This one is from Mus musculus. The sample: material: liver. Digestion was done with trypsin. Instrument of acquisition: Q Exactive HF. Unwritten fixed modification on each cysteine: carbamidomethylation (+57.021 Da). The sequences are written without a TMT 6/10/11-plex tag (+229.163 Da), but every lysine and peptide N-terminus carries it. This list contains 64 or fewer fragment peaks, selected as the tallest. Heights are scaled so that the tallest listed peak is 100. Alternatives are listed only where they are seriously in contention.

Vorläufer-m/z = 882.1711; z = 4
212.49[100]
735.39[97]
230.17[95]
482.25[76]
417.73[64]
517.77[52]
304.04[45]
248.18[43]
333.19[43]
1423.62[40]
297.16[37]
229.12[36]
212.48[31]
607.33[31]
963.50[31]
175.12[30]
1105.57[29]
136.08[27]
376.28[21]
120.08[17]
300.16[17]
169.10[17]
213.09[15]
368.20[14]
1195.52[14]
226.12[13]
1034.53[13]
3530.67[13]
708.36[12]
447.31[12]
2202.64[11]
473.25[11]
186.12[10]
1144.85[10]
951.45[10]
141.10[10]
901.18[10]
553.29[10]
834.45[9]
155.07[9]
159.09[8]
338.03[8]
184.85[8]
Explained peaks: 175.12: y(1); 333.19: y(3); 708.36: y(6); 951.45: y(8); 1195.52: y(10); 1423.62: y(12); 607.33: b(3); 735.39: b(4); 834.45: b(5); 963.50: b(6); 1034.53: b(7); 1105.57: b(8); 297.16: int. PAQ; 300.16: int. VEA; 120.08: immonium F; 230.17: intact tag
Possible identities:
- FTEQVEAAVEALSSDPAQPMDENEFIDASR | strong, 90%
Mods: only the fixed ones | Share of listed intensity explained: 43% | Cleavages seen: 12 of 29 | From protein: Catenin alpha-1 (Ctnna1, P26231) | Location: 587-616 | Protein's organism: Mus musculus | Measured neutral mass: 3524.655 Da | Order taken from the database: F1-E3, V9-Q18, P19-M20, D21-E22, N23-E24, F25-D27, A28-S29